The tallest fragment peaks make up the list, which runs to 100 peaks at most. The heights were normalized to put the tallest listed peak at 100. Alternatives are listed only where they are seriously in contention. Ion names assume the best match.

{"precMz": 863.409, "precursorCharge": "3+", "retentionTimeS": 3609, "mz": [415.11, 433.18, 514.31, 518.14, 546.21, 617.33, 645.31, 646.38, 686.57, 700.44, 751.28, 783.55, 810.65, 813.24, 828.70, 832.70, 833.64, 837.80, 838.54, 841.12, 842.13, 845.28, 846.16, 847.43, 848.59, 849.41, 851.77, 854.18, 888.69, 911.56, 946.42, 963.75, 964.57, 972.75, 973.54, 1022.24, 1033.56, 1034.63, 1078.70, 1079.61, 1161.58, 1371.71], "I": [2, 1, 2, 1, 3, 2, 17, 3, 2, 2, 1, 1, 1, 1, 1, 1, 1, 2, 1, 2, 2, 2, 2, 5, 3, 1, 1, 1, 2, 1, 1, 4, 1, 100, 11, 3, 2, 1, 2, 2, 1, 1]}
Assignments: 847.43 (y7), 1371.71 (y12), 888.69 (y15++ +TC[Propionamide]E), 972.75 (y17++ +PA), 1022.24 (y18++ +V), 546.21 (b4), 645.31 (b5 +V), 646.38 (b5 iso1), 848.59 (y7 iso1)
Top candidate: MDWLVPATC[Propionamide]EPIQSVFFFSGDK
Est. probability: 0.85
Competing matches: other (0.15)
Mods: propionamide on C9
Intensity explained: 69%
Bond coverage: 5 of 21
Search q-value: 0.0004
Protein: Vitronectin (VTN, P04004)
Organism: Homo sapiens
Neutral mass: 2587.205 Da
Residues the ladder does not order: M1-L4, P6-A7, T8-E10, P11-V15, F16-K22

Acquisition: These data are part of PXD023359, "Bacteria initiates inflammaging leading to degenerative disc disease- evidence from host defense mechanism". Source organism: Homo sapiens. Recorded for this sample: clinical group: degenerated disc. Proteins were proteolysed with trypsin. Spectra were acquired by CID fragmentation; the instrument was LTQ Orbitrap Velos. Fragment m/z values are accurate only to about 0.5.